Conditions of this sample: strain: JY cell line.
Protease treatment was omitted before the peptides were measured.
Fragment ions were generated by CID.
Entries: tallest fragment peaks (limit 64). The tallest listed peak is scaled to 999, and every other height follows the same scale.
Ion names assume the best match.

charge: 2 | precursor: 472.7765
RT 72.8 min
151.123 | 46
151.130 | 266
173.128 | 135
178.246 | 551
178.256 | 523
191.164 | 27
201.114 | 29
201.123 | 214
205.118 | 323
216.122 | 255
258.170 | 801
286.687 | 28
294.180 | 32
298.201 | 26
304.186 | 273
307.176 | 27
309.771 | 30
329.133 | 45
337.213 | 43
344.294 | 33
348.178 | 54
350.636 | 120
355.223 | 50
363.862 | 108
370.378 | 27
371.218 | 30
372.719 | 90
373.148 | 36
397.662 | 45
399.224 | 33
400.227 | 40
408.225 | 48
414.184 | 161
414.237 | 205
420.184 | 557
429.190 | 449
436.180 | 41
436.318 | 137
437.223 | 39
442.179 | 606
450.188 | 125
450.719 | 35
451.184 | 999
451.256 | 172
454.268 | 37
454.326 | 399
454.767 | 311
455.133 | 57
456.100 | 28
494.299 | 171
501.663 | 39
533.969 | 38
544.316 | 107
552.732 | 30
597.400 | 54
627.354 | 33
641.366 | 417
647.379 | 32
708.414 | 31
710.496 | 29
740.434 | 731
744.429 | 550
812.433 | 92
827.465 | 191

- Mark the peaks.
  740.434: b7; 744.429: y7; 641.366: b6; 205.118: y2; 304.186: y3; 201.123: b2; 827.465: b8; 451.256: y4; 494.299: b5; 173.128: a2; 627.354: internal PPVFVS; 294.180: internal VPP; 647.379: y6

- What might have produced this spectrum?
  TVPPVFVSV
Assignment confidence: 99%

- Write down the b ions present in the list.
  b2, b5, b6, b7 and b8.